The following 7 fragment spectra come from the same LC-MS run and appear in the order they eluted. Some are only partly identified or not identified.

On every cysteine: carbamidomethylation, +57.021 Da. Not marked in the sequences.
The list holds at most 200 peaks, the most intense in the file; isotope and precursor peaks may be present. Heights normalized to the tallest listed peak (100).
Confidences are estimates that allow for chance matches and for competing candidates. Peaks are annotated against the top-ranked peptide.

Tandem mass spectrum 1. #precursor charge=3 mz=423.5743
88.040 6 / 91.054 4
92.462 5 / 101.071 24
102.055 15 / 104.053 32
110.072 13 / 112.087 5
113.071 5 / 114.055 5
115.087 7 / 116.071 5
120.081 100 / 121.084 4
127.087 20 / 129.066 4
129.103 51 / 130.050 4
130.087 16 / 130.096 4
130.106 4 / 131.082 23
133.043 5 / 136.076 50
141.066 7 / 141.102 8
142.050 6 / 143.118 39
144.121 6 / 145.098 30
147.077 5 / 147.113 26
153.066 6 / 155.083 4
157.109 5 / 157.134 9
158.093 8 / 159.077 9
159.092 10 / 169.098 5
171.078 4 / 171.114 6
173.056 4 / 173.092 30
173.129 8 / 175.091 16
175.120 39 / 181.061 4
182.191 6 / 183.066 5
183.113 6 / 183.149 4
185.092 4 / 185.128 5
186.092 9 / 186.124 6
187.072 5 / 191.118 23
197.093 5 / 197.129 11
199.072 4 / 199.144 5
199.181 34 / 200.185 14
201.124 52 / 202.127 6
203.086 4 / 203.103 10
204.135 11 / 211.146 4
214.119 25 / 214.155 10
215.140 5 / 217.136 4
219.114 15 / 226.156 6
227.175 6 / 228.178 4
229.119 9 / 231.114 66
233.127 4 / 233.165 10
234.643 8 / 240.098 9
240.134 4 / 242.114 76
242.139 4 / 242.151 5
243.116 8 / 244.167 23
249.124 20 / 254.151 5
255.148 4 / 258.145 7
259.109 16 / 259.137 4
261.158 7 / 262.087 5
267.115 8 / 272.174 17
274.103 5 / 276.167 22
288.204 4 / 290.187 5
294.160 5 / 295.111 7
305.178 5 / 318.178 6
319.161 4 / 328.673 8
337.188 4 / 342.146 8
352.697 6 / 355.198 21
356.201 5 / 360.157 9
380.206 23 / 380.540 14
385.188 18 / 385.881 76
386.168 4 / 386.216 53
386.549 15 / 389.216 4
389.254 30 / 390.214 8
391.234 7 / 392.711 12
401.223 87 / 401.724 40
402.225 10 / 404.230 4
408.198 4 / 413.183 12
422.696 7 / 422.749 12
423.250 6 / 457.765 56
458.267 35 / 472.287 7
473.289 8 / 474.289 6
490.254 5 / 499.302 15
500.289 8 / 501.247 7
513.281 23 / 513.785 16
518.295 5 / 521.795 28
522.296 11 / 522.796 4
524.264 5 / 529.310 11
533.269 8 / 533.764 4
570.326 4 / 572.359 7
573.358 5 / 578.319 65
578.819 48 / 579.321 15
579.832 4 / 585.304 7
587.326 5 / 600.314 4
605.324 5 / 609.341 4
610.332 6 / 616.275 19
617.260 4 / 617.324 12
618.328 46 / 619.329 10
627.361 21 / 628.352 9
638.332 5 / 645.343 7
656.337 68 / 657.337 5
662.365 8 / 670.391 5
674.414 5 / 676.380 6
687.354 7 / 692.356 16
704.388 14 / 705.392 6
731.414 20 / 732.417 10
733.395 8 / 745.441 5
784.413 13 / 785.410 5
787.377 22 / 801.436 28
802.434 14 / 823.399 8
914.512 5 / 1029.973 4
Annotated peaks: no ion series assigned
Match: unidentified

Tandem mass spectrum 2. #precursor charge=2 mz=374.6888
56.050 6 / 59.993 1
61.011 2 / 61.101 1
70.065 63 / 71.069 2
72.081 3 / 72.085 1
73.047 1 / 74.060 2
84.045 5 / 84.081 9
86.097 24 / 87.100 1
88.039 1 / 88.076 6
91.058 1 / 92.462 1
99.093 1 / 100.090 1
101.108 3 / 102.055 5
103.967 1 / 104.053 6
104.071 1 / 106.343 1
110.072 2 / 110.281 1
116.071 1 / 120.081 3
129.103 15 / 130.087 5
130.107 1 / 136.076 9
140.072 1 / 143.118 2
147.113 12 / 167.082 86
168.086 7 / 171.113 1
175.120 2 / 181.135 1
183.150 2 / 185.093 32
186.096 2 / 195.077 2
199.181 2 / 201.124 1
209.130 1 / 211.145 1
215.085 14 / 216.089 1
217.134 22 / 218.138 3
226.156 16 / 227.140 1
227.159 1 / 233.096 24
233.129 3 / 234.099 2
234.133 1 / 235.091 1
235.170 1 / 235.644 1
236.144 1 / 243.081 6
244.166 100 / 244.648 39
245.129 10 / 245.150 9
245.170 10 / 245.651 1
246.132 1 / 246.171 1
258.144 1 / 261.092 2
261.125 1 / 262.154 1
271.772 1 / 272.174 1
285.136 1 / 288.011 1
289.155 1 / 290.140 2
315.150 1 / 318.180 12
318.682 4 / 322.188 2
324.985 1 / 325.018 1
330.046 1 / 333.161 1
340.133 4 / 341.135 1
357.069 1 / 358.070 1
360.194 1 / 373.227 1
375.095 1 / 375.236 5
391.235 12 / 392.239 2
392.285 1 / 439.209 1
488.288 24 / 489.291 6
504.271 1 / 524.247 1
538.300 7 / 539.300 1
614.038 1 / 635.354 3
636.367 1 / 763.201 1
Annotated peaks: no ion series assigned
Match: no confident match

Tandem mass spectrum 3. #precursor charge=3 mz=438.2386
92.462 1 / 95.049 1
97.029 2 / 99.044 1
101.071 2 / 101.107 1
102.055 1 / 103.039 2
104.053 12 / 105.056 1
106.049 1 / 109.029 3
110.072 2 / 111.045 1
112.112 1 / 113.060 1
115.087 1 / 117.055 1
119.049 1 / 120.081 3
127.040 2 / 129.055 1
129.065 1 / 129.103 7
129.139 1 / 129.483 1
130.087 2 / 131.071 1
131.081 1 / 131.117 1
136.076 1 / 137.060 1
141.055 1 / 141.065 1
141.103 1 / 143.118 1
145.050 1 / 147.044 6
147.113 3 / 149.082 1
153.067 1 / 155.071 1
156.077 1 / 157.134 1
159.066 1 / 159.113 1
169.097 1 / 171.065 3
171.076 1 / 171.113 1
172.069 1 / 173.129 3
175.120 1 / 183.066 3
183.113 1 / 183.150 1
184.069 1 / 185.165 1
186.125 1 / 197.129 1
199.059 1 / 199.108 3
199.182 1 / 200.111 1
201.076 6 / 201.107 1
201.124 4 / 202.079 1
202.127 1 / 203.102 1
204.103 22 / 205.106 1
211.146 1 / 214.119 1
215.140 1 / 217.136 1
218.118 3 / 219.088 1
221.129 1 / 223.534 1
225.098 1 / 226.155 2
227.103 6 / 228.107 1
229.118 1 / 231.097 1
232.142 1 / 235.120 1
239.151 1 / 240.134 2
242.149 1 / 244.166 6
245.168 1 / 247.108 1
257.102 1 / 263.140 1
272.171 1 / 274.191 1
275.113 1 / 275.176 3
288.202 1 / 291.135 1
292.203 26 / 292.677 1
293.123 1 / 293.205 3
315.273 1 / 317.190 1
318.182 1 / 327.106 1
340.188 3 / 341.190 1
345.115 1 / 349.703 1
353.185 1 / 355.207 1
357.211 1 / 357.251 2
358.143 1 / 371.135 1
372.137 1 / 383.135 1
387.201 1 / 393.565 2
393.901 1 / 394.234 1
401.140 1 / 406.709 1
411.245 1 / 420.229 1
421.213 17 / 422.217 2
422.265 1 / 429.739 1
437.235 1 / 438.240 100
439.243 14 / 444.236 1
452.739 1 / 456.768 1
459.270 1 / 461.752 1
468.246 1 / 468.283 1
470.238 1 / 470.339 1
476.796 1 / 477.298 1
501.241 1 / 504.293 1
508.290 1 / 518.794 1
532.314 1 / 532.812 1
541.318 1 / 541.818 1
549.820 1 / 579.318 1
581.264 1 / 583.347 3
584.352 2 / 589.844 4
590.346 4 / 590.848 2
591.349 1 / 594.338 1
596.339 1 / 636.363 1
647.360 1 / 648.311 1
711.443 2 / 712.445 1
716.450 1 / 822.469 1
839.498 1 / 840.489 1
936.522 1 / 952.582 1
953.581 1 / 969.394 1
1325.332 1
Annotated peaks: no ion series assigned
Match: none found

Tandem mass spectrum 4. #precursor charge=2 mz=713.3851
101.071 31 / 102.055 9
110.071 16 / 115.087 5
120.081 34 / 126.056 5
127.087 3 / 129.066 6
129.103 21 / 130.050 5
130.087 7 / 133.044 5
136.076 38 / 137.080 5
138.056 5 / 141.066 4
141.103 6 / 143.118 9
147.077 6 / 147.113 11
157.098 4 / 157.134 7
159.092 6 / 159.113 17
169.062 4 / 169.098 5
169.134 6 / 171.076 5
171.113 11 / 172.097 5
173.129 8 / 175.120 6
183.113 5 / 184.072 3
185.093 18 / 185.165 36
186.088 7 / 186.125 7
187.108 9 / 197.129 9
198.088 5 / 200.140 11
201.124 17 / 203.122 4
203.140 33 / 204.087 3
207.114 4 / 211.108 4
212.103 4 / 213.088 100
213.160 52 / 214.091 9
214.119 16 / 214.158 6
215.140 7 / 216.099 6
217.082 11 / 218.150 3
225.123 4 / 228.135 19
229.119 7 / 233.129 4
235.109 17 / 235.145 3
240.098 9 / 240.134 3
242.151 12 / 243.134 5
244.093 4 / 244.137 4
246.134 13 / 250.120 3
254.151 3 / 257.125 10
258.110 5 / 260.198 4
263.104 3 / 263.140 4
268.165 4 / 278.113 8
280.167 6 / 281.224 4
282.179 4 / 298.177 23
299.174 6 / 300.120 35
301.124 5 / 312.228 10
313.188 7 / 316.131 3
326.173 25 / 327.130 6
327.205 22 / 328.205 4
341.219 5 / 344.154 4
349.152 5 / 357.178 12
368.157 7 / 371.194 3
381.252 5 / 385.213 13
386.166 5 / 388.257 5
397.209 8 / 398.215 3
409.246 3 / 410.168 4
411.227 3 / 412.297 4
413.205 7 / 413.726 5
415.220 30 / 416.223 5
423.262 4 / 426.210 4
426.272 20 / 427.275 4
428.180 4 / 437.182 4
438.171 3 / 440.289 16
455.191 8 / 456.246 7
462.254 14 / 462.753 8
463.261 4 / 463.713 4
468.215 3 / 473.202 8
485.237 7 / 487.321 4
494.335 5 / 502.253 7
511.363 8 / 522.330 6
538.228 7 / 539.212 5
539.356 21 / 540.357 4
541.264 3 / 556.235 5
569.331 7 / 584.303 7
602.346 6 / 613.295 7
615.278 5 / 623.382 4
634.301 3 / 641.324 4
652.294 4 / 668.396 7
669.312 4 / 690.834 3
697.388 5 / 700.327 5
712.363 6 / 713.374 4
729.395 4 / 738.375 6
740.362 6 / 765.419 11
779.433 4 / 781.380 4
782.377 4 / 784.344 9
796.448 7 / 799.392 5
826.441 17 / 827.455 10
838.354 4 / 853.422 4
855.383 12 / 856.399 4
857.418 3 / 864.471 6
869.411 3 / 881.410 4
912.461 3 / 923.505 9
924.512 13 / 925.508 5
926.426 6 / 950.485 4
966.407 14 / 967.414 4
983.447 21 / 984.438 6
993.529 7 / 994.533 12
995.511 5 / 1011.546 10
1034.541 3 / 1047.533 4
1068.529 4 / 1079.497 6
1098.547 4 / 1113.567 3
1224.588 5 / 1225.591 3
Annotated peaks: no ion series assigned
Match: no reliable match

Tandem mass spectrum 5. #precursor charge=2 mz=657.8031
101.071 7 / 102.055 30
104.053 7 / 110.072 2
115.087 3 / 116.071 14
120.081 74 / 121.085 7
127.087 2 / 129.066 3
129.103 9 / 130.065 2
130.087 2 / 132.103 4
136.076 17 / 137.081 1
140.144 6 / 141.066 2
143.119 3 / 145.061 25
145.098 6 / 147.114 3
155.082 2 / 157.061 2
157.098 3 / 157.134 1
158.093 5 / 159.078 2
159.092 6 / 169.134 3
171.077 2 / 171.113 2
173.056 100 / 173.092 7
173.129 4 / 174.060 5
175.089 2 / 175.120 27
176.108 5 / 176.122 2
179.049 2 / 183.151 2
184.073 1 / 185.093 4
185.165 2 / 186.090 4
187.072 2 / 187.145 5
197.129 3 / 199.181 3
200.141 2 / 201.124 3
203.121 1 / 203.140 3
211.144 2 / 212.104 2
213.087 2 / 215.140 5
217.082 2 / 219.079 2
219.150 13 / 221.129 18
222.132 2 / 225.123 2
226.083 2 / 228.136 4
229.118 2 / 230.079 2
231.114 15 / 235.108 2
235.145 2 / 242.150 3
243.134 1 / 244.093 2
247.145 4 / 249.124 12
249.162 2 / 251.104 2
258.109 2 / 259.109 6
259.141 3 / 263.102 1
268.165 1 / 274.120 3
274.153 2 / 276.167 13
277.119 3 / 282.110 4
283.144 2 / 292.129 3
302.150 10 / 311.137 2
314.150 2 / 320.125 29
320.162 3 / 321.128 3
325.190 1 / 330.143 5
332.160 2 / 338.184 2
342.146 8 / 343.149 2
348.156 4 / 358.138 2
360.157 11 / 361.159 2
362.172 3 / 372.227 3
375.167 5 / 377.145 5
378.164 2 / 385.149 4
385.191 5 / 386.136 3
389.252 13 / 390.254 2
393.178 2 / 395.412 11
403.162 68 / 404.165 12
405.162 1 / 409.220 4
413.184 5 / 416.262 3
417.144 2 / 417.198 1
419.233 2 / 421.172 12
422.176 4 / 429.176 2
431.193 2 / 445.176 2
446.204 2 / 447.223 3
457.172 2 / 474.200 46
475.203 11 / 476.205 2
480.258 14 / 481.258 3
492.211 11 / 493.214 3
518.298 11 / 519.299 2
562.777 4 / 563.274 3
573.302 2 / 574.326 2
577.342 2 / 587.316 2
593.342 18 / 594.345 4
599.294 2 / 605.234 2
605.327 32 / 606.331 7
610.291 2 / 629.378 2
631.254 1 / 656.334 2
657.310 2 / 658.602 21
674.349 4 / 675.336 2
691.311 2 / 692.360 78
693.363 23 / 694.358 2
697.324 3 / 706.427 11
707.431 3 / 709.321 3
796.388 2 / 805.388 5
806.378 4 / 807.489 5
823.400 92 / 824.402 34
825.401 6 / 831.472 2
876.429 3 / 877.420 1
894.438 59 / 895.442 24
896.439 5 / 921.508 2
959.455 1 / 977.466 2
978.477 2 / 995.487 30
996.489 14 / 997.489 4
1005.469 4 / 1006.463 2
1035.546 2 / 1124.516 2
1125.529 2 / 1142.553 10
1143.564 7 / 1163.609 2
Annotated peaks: no ion series assigned
Match: unidentified

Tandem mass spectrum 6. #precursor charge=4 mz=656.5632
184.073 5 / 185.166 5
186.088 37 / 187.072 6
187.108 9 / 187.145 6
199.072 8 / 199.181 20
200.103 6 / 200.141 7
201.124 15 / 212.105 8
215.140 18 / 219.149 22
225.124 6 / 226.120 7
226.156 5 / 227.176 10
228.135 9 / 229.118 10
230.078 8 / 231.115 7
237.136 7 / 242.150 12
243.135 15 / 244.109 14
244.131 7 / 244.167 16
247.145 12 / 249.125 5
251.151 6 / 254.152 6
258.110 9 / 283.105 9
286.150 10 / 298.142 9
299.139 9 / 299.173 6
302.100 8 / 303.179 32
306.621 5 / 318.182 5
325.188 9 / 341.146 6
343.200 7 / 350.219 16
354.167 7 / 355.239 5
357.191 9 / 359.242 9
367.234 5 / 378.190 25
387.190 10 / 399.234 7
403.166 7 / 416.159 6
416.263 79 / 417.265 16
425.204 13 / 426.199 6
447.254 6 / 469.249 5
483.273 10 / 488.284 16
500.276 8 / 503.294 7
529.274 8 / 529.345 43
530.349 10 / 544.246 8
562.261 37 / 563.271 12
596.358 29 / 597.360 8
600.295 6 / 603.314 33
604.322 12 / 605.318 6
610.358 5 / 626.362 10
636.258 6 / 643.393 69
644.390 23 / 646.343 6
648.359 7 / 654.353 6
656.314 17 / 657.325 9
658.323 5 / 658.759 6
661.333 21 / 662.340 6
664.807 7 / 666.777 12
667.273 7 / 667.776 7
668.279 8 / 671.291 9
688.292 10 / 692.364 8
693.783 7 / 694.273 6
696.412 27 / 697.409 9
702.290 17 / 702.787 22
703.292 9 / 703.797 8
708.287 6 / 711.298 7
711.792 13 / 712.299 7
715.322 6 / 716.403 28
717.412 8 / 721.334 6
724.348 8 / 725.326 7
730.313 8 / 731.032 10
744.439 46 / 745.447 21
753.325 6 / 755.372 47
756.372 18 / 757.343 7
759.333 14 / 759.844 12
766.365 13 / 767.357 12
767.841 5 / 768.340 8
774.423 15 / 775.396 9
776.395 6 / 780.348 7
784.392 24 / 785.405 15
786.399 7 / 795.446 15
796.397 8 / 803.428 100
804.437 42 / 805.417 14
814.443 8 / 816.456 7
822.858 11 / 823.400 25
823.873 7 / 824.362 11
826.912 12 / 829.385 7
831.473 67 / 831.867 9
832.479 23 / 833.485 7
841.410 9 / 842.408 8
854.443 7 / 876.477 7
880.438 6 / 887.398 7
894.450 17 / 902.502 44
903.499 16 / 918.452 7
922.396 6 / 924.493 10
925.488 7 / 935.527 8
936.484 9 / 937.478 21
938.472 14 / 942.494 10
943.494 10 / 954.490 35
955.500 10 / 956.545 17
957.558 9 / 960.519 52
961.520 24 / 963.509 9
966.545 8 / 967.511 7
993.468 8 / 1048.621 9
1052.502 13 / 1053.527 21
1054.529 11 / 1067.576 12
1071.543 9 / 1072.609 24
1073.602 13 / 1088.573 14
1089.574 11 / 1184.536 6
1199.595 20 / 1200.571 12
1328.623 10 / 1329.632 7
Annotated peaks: no ion series assigned
Match: unassigned
A peptide near this m/z would explain some peaks: FVVHLPNSCEIEFDYLVHYDK/4 at m/z 656.82, with 247.145: b(2)+, 425.204: y(3)+, 483.273: b(4)+, 562.261: y(4)+, 596.358: b(5)+, 661.333: y(5)+, 937.478: y(7)+, 1052.502: y(8)+, 1328.623: y(10)+

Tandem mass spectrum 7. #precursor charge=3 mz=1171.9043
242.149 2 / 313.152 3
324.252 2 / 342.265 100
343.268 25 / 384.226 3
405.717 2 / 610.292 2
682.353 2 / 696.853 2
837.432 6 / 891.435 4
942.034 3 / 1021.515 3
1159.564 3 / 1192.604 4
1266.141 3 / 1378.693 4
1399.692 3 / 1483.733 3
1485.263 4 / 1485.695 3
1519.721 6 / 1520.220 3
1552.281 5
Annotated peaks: no ion series assigned
Match: unassigned

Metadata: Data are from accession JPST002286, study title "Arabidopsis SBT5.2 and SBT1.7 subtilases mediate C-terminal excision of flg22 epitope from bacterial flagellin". Recorded for this sample: organism: Arabidopsis thaliana; strain: Columbia; material: submerged culture medium; genotype: wild type; medium: B5 liquid medium with 1% sucrose; extract: Lys-C/trypsin digest. The digesting enzyme was trypsin. Instrument and fragmentation method: Q Exactive, HCD.